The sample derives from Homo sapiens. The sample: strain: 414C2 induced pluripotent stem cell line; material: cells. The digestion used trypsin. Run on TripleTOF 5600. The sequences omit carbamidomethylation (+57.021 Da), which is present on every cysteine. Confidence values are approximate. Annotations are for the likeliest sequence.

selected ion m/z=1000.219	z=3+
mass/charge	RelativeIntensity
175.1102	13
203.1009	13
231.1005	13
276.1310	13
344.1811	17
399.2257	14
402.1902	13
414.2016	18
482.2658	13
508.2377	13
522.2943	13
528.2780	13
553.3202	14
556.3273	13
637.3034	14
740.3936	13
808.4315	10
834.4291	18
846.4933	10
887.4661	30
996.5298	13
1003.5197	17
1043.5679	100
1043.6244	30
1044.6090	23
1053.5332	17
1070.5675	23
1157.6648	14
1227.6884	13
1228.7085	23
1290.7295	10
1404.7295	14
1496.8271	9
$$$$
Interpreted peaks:
1043.5679	y10+
522.2943	y10++
1227.6884	y12+
231.1005	b2+
344.1811	b3+
203.1009	a2+
399.2257	int. LIGD
414.2016	int. IGDQ
Interpretation: TELIGDQLAQLNTVFQALPTAAWGATLR
Certainty: weak, 60%
Measured neutral mass: 2997.635 Da